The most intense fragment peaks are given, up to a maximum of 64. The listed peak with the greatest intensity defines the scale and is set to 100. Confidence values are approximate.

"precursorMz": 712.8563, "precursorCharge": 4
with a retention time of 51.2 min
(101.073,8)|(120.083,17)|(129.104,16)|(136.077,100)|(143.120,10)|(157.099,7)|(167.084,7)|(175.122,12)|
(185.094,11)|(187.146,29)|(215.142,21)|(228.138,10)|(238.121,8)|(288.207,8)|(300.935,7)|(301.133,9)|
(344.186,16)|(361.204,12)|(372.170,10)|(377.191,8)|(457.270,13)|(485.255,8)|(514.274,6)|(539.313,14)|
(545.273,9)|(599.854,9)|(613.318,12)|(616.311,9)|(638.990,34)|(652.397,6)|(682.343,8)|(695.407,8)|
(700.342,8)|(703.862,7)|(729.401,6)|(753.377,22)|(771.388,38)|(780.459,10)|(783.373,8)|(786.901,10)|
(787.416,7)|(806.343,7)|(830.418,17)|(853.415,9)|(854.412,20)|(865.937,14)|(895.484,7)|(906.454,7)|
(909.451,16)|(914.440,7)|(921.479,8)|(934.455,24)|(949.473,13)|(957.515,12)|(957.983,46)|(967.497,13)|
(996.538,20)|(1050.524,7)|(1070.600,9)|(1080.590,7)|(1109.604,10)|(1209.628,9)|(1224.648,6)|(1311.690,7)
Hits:
#1 YHALQSAYPSASFNSDITDQINHLR (confidence 99%)
Chemical formula: C125H186N36O41
Theoretical neutral mass: 2847.3576 Da
Error: +13.5 ppm
Explained intensity: 71%
Bonds covered: 20 of 24
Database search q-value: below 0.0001
Neutral mass: 2847.396 Da
Labelled peaks: 136.077 -> immonium Y, 957.983 -> y17++, 771.388 -> b7, 638.990 -> y17+++, 187.146 -> int. IT-CO, 934.455 -> b8, 753.377 -> b7-H2O, 215.142 -> int. IT, 854.412 -> b23+++, 996.538 -> y8, 830.418 -> y14++, 120.083 -> immonium F, 909.451 -> y16++, 865.937 -> y15++, 539.313 -> y4, 949.473 -> y17-NH3++, 613.318 -> b5, 175.122 -> y1, 185.094 -> int. PS, 780.459 -> y6, 372.170 -> b3, 786.901 -> y13++, 228.138 -> int. IN, 301.133 -> b2, 700.342 -> b6, 101.073 -> immonium Q, 288.207 -> y2, 377.191 -> b7-H2O++, 682.343 -> b6-H2O, 485.255 -> b4, 895.484 -> y7, 906.454 -> a8, 157.099 -> int. PS-CO, 1311.690 -> y11, 167.084 -> int. PS-H2O, 1224.648 -> y10, 652.397 -> y5

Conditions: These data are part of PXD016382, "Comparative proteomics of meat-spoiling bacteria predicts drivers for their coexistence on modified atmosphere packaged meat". Cleavage enzyme: trypsin. MS2 spectra: HCD, acquired on Q Exactive HF-X.